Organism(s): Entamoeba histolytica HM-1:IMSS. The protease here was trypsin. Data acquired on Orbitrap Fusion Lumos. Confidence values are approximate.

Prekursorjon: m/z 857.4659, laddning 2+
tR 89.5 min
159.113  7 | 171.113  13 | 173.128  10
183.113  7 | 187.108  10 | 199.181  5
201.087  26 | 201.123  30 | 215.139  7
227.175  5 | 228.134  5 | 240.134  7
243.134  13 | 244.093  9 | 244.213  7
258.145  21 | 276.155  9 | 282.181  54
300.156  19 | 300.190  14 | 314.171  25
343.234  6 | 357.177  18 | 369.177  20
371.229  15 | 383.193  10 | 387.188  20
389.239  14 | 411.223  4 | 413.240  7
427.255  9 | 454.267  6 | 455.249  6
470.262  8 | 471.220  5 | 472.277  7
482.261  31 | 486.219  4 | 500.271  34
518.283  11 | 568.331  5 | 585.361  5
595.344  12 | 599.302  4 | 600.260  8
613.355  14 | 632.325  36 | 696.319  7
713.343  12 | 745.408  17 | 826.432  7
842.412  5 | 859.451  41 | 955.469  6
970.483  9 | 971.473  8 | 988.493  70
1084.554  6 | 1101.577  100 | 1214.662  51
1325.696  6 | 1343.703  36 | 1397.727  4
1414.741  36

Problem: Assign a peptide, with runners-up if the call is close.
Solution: LSVAEIIENINELEK [very strong]

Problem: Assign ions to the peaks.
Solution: 276.155 (y2), 389.239 (y3), 518.283 (y4), 632.325 (y5), 745.408 (y6), 859.451 (y7), 988.493 (y8), 1101.577 (y9), 1214.662 (y10), 1343.703 (y11), 1414.741 (y12), 201.123 (b2), 300.190 (b3), 371.229 (b4), 500.271 (b5), 613.355 (b6), 1325.696 (b12), 258.145 (y2-H2O), 970.483 (y8-H2O), 971.473 (y8-NH3), 1084.554 (y9-NH3), 1397.727 (y12-NH3), 183.113 (b2-H2O), 282.181 (b3-H2O), 482.261 (b5-H2O), 595.344 (b6-H2O), 173.128 (a2), 343.234 (a4), 472.277 (a5), 585.361 (a6), 159.113 (internal SV-CO), 171.113 (internal VA), 187.108 (internal SV), 199.181 (internal II-CO), 201.087 (internal AE), 215.139 (internal EI-CO), 227.175 (internal II), 228.134 (internal NI), 243.134 (internal EI), 244.093 (internal EN), 300.156 (internal VAE), 314.171 (internal AEI), 357.177 (internal IEN), 387.188 (internal SVAE), 413.240 (internal VAEI), 427.255 (internal AEII), 470.262 (internal IIEN), 471.220 (internal ENIN), 486.219 (internal NELE)

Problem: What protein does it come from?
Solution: Signal recognition particle subunit SRP68 (EHI_146790, C4MB34), residues 299 to 313.

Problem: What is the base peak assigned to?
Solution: m/z 1101.577 is labelled y9, which refers to the last 9 residues (IENINELEK), charge 1+.